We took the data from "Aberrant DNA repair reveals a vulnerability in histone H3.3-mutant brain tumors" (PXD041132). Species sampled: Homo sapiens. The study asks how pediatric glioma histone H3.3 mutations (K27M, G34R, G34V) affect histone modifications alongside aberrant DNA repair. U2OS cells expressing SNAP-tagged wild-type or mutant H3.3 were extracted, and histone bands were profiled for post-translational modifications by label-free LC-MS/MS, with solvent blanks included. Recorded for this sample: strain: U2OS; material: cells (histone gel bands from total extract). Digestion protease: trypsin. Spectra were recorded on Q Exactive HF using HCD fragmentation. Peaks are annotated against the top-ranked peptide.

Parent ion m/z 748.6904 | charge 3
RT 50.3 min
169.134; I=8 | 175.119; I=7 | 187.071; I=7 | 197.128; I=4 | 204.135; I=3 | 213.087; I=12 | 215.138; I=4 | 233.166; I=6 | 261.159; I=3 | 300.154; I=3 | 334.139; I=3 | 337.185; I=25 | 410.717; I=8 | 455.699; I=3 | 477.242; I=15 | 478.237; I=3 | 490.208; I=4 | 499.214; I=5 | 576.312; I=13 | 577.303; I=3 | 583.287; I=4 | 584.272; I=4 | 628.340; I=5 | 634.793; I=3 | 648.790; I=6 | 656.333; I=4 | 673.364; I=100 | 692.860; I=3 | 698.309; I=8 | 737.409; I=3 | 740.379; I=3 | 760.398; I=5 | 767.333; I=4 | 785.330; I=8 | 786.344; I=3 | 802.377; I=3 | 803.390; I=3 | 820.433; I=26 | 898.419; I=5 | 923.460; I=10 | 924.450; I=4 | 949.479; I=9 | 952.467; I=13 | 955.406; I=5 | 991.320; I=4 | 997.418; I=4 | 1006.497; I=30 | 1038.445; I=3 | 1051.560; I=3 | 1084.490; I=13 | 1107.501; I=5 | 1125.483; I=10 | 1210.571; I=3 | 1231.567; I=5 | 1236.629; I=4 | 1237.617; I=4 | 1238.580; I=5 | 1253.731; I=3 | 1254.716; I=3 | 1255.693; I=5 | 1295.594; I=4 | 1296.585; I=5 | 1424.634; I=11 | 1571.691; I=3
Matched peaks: 175.119: y1 +R, 477.242: y4 +TNS, 576.312: y5 +V, 673.364: y6 +P, 337.185: y6++, 820.433: y7 +F, 410.717: y7++, 949.479: y8 +E, 1006.497: y9 +G, 952.467: y17++, 1038.445: b10, 1125.483: b11 +S, 1238.580: b12 +L, 1295.594: b13 +G, 1424.634: b14 +E, 1571.691: b15 +F, 656.333: y6-NH3, 1210.571: a12, 169.134: int(PV-CO), 187.071: int(GE), 197.128: int(PV), 213.087: int(PD), 300.154: int(LGE), 334.139: int(GEF), 583.287: int(PRVDD), 698.309: int(PRVDDD)
Peptide: GAPDPRVDDDSLGEFPVTNSR, 0.99
Modifications: none | Theoretical neutral mass: 2243.0455 Da | Precursor mass error: +1.7 ppm | Intensity explained: 67% | Source protein: Zinc finger protein ubi-d4 (DPF2, Q92785) | Protein positions: 132-152 | Organism: Homo sapiens | Observed mass: 2243.049 Da | Order not shown by the fragments: G1-D4, P5-D10, T18-S20